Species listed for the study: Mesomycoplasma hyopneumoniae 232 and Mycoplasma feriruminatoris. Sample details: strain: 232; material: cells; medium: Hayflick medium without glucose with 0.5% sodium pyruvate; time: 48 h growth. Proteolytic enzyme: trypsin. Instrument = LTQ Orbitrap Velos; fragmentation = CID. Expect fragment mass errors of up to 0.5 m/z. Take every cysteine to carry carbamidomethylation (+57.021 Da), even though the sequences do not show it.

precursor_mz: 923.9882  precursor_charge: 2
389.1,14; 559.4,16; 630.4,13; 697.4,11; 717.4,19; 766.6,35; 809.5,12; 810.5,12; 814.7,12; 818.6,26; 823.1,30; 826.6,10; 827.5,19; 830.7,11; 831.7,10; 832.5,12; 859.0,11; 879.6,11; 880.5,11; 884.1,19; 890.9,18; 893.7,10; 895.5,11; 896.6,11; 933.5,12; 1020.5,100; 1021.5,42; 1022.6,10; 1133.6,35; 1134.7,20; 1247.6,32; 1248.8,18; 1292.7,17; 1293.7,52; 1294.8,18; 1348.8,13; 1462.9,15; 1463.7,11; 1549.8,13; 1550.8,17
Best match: IAISNTNLSDTSAGIEIK
Probability correct: 0.99
Modifications: none
Elemental formula: C78H135N21O30
Calculated mass: 1845.9684 Da
Error: -3.5 ppm
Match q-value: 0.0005
Species: Mesomycoplasma hyopneumoniae
Neutral mass: 1845.962 Da
Fragment annotation:
ion	m/z
y3+	389.1
y5+	559.4
y6+	630.4
b7-NH3+	697.4
y7+	717.4
y15-H2O++	766.6
b8-H2O+	809.5
y8+	818.6
y16-H2O++	823.1
b8+	827.5
y9+	933.5
y10+	1020.5
y10+ M+1	1021.5
y11+	1133.6
y11+ M+1	1134.7
y12+	1247.6
y12+ M+1	1248.8
y13+	1348.8
y14+	1462.9
y14+ M+1	1463.7
y15+	1549.8